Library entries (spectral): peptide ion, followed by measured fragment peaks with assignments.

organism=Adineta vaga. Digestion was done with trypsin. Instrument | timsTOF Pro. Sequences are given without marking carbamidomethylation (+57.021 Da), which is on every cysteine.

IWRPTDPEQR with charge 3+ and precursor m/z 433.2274
[
pic 252.11 / 3
pic 267.12 / 3
pic 286.15 / 7 <y(2)-NH3>
pic 296.11 / 3
pic 299.22 / 3
pic 302.60 / 3
pic 303.18 / 21 <y(2)>
pic 309.13 / 4
pic 326.16 / 20
pic 326.18 / 4
pic 343.19 / 10 <WR internal>
pic 361.13 / 3
pic 422.70 / 3
pic 459.20 / 3
pic 470.24 / 13 <RPTD internal>
pic 491.24 / 9 <y(8)-NH3^2+>
pic 499.75 / 19 <y(8)^2+>
pic 511.26 / 6 <y(4)-H2O>
pic 512.25 / 4 <y(4)-NH3>
pic 514.25 / 3
pic 529.27 / 100 <y(4)>
pic 570.78 / 4
pic 584.33 / 7
pic 592.77 / 3
pic 592.79 / 85 <y(9)^2+>
pic 612.29 / 7
pic 622.26 / 3
pic 639.29 / 4
pic 656.32 / 88
pic 658.32 / 5
pic 697.42 / 3
pic 745.34 / 3 <y(6)>
pic 753.37 / 3
pic 769.40 / 16 <b(6)>
pic 842.40 / 20 <y(7)>
pic 854.41 / 3
pic 855.42 / 4
pic 882.41 / 19
pic 1010.47 / 3
pic 1012.47 / 3
]
Assignment confidence: 99%

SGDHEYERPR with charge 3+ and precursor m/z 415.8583
[
pic 214.64 / 15 <y(3)^2+>
pic 260.14 / 18
pic 270.60 / 12
pic 272.17 / 26 <y(2)>
pic 310.12 / 24 <GDH internal>
pic 329.50 / 30 <y(7)^3+>
pic 360.69 / 18 <y(5)^2+>
pic 360.84 / 24
pic 362.18 / 15
pic 380.85 / 18
pic 386.85 / 47 <y(9)^3+>
pic 394.22 / 21
pic 409.86 / 18 <precursor-H2O^3+>
pic 411.24 / 24 <y(3)-NH3>
pic 421.15 / 25
pic 425.22 / 98 <y(6)^2+>
pic 467.19 / 15
pic 485.23 / 18 <y(7)-NH3^2+>
pic 485.74 / 32
pic 492.72 / 16
pic 493.74 / 100 <y(7)^2+>
pic 526.19 / 16 <b(5)>
pic 534.24 / 21
pic 535.25 / 28
pic 540.29 / 19 <y(4)-NH3>
pic 542.25 / 33 <y(8)-H2O^2+>
pic 551.26 / 58 <y(8)^2+>
pic 562.25 / 16
pic 571.26 / 24 <y(9)-NH3^2+>
pic 572.26 / 14
pic 579.77 / 71 <y(9)^2+>
pic 584.76 / 15
pic 693.32 / 28
pic 703.35 / 52 <y(5)-NH3>
pic 720.38 / 20 <y(5)>
pic 790.39 / 15
pic 807.40 / 14
pic 812.38 / 13
pic 832.40 / 68 <y(6)-NH3>
pic 849.42 / 30 <y(6)>
]
Assignment confidence: 99%

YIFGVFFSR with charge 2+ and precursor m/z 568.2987
[
pic 212.11 / 2
pic 247.14 / 3 <VF internal>
pic 249.16 / 19 <a(2)>
pic 263.14 / 2
pic 263.16 / 2
pic 276.17 / 2
pic 300.17 / 3
pic 304.17 / 8 <FGV internal>
pic 318.18 / 3 <IFG internal>
pic 337.15 / 2
pic 361.20 / 2
pic 373.19 / 2
pic 384.23 / 2
pic 409.23 / 3 <y(3)>
pic 436.23 / 3
pic 439.24 / 3
pic 451.24 / 5 <FGVF internal>
pic 481.24 / 2 <b(4)>
pic 492.26 / 2
pic 539.26 / 4 <y(4)-NH3>
pic 556.29 / 22 <y(4)>
pic 560.29 / 4
pic 621.85 / 2
pic 638.33 / 3 <y(5)-NH3>
pic 655.36 / 16 <y(5)>
pic 712.33 / 2
pic 712.38 / 39 <y(6)>
pic 713.49 / 3
pic 714.37 / 3
pic 797.40 / 2
pic 838.95 / 2
pic 841.43 / 2 <y(7)-H2O>
pic 845.44 / 2
pic 859.42 / 2
pic 859.45 / 100 <y(7)>
pic 860.41 / 5
pic 889.51 / 2
pic 972.53 / 10 <y(8)>
pic 973.55 / 2
pic 974.53 / 3
]
Assignment confidence: 99%